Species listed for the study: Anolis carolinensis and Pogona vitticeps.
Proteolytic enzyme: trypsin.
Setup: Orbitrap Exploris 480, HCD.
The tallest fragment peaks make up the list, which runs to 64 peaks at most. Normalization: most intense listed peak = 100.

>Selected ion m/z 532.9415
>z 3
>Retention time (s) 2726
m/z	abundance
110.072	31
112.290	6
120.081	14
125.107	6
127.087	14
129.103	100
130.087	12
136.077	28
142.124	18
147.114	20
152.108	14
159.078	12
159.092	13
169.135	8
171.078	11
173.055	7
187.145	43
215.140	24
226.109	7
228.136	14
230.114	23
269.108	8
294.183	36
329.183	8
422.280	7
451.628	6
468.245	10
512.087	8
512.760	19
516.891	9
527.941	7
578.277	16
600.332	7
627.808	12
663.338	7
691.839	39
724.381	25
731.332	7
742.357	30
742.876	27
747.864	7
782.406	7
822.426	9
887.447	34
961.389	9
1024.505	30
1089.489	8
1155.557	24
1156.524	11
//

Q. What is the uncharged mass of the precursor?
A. The expression (m/z − 1.00728) × 3 evaluates to 1595.803 Da.

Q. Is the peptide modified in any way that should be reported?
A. No modifications to list.

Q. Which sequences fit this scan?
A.
1. LTGAVMHYGNMKFK, very strong, 99%

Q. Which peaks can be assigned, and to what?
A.
* 129.10 = y1-H2O
* 187.15 = a2
* 691.84 = y12 2+
* 294.18 = y2
* 887.45 = y7
* 110.07 = immonium H
* 742.36 = y13 2+
* 1024.51 = y8
* 136.08 = immonium Y
* 724.38 = y6
* 215.14 = b2
* 1155.56 = y9
* 230.11 = int(TGA)
* 147.11 = y1
* 512.76 = y8 2+
* 578.28 = y9 2+
* 228.14 = int(GAV)
* 120.08 = immonium F
* 627.81 = y10 2+
* 130.09 = y1-NH3
* 159.08 = int(TG)
* 269.11 = int(MH)
* 329.18 = int(TGAV)
* 663.34 = y11 2+
* 422.28 = y3

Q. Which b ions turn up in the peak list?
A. b2.